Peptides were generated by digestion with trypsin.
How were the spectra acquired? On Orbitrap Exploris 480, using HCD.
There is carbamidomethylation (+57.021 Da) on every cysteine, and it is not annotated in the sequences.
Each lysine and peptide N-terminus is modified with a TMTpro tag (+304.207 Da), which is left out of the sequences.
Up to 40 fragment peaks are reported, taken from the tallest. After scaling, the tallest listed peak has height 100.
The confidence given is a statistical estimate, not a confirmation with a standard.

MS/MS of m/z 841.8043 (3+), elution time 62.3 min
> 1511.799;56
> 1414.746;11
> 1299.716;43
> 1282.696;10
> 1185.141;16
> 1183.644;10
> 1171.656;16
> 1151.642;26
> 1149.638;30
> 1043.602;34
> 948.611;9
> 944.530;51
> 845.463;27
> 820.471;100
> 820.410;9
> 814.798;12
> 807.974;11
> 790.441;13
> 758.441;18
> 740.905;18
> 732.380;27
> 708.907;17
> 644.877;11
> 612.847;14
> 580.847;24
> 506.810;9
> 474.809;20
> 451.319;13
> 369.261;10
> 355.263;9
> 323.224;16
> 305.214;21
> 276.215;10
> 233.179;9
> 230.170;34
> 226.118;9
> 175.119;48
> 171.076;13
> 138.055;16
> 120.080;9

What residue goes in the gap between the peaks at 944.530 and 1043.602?
The match is valine (V): gap 99.072, residue mass 99.068.

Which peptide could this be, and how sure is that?
KM(ox)QPDQQVVINCAIVR, very strong, 99%

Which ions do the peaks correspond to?
y1+ = 175.12 | int. QP = 226.12 | intact tag = 305.21 | b1++ = 369.26 | b3++ = 506.81 | b5++ = 612.85 | y6+ = 732.38 | b7++ = 740.91 | b8++ = 790.44 | prec-CH4SO+++ = 820.47 | y7+ = 845.46 | y8+ = 944.53 | b3-CH4SO+ = 948.61 | y9+ = 1043.60 | y10+ = 1171.66 | y11-NH3+ = 1282.70 | y11+ = 1299.72 | y12+ = 1414.75 | y13+ = 1511.80

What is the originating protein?
Vasodilator-stimulated phosphoprotein (VASP, P50552), residues 53 to 68.

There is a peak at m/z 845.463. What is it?
m/z 845.463 represents y7+, namely the last 7 residues (INCAIVR), charge 1+.

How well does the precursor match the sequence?
Error in ppm: -1.9 (calculated m/z 841.8059).